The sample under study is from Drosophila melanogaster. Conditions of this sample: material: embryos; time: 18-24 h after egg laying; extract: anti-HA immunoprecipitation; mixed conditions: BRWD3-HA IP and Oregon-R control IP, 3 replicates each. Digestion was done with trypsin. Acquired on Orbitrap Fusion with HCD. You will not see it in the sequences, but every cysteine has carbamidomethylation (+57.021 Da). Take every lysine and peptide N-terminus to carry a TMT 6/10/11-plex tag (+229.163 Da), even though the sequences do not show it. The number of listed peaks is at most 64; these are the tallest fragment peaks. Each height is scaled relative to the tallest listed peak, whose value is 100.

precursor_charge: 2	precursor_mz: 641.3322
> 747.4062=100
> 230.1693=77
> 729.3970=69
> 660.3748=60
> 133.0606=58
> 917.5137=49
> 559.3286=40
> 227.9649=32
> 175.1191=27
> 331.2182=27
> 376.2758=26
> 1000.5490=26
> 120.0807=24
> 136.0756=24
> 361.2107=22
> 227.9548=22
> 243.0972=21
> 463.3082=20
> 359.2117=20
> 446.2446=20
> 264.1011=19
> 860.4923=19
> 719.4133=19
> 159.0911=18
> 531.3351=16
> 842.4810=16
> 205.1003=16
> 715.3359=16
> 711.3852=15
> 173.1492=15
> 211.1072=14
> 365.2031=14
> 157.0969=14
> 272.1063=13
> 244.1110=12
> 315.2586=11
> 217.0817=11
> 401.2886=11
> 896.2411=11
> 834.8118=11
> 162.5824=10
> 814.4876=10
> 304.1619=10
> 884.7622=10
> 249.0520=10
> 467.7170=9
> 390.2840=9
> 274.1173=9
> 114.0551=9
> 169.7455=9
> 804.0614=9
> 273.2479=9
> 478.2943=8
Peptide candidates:
  ESLTSIGTMN (99%)
PTMs: only the fixed ones
Formula: C50[13C]4H93N12[15N]O20S
Calculated monoisotopic mass: 1280.6485 Da
Mass error: +1.0 ppm
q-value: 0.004
Residues whose order the peaks leave open: none
Peak assignments: b5 at 747.41, intact tag at 230.17, b5-H2O at 729.40, b4 at 660.37, y1 at 133.06, b7 at 917.51, b3 at 559.33, a1 at 331.22, b8-H2O at 1000.55, b1 at 359.21, b2 at 446.24, y2 at 264.10, b6 at 860.49, a5 at 719.41, a3 at 531.34, b6-H2O at 842.48